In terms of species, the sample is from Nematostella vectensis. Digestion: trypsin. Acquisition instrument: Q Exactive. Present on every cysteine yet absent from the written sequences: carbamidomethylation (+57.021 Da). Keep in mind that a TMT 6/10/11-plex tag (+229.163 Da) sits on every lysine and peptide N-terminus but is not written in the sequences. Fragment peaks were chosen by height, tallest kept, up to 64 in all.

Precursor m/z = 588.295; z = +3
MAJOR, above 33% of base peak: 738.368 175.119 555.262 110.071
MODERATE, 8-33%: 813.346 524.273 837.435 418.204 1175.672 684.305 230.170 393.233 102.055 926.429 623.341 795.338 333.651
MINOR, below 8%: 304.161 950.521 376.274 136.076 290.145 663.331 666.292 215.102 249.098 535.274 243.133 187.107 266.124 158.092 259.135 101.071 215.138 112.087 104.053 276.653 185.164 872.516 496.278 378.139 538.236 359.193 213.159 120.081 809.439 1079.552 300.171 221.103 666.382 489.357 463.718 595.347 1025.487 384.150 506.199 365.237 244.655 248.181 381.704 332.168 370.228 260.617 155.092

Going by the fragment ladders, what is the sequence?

Precursor m/z = 588.295, charge = 3+, neutral mass = 1761.863 Da.

y ions read from the C-terminal end; the starting point is water plus a proton (19.018):
y1 175.119: +156.101 = R
y2 290.145: +115.026 = D
y3 418.204: +128.059 = Q
y4 555.262: +137.058 = H
y5 684.305: +129.043 = E
y6 813.346: +129.041 = E
y7 926.429: +113.083 = L/I
From the last y ion to the intact peptide (MH+): 836.44 = a gap, not read here

Beginning at a proton (1.007), read the b ions from the N-terminus:
b1 393.233: +392.226 = Y with the terminal +229.16
b2 524.273: +131.040 = M
b3 623.341: +99.068 = V
b4 738.368: +115.027 = D
b5 837.435: +99.067 = V
b6 950.521: +113.086 = L/I
b7 1079.552: +129.031 = E

Matched peptide: YMVDVLEEHQDR. Calculated mass: 1761.856 Da. The ladders do not distinguish L from I.

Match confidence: almost certain
Peak identities: 101.071 -> imm(Q), 102.055 -> imm(E), 104.053 -> imm(M), 110.071 -> imm(H), 112.087 -> imm(R-17), 136.076 -> imm(Y), 158.092 -> y1-17, 175.119 -> y1, 185.164 -> VL-28 internal, 187.107 -> VD-28 internal, 213.159 -> VL internal, 215.102 -> VD internal, 215.138 -> LE-28 internal, 230.170 -> cleaved tag, 243.133 -> LE internal, 266.124 -> HQ internal, 290.145 -> y2, 333.651 -> y5-18(2+), 365.237 -> a1, 393.233 -> b1, 418.204 -> y3, 463.718 -> y7(2+), 496.278 -> a2, 524.273 -> b2, 538.236 -> y4-17, 555.262 -> y4, 595.347 -> a3, 623.341 -> b3, 666.292 -> y5-18, 684.305 -> y5, 738.368 -> b4, 795.338 -> y6-18, 809.439 -> a5, 813.346 -> y6, 837.435 -> b5, 926.429 -> y7, 950.521 -> b6, 1079.552 -> b7